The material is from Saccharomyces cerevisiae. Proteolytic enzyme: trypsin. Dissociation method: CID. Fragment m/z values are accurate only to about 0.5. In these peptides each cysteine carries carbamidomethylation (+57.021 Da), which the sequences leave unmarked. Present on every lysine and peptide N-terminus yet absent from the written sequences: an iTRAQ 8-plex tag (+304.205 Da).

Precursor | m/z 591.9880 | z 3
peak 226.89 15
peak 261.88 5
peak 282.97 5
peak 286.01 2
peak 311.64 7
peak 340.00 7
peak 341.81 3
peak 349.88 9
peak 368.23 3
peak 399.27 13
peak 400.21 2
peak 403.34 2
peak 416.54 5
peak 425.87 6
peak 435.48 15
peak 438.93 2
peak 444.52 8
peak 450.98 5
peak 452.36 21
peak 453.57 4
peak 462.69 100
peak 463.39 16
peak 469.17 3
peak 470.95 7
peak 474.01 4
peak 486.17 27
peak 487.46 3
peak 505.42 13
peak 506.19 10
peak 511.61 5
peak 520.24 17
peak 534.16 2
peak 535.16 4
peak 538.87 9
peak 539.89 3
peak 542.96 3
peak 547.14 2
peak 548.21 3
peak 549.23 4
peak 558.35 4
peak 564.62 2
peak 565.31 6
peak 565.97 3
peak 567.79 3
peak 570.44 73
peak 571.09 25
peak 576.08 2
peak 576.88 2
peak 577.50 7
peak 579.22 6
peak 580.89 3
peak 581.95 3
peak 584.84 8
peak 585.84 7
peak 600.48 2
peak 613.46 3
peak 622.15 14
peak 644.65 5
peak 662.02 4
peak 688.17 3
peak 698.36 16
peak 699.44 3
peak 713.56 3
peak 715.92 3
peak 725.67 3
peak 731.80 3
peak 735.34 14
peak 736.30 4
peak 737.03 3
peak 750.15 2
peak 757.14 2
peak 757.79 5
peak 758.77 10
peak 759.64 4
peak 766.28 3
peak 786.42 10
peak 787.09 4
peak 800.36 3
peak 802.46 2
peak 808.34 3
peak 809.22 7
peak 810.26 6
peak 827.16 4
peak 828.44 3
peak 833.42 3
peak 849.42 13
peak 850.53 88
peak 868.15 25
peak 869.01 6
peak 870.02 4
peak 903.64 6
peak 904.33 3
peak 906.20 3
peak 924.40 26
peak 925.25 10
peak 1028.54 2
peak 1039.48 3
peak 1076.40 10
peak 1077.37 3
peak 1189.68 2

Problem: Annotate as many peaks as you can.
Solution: y_8++ (462.69) | b_5 (850.53) | y_4 (486.17) | y_8 (924.40) | b_1 (452.36) | y_9++ (520.24) | y_6 (698.36) | b_3 (622.15) | b_4 (735.34) | y_3 (399.27) | b_7 (1076.40) | y_8 13C (925.25) | y_6++ (349.88) | b_7++ (538.87) | b_2 (565.31) | b_4 13C (736.30) | y_9 (1039.48) | y_6 13C (699.44) | b_7 13C (1077.37) | b_8 (1189.68) | y_3 13C (400.21)

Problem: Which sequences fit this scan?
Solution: M(ox)LGLDPEIVSHSR
Match confidence: 0.99

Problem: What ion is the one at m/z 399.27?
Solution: m/z 399.27 is due to y_3, that is, the last 3 residues (HSR), charge 1+.

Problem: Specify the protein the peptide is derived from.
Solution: Elongation factor 3A (YEF3, P16521), residues 881 to 893.

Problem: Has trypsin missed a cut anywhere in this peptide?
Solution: Zero.

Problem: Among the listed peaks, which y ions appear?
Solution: y3, y4, y6, y8 and y9.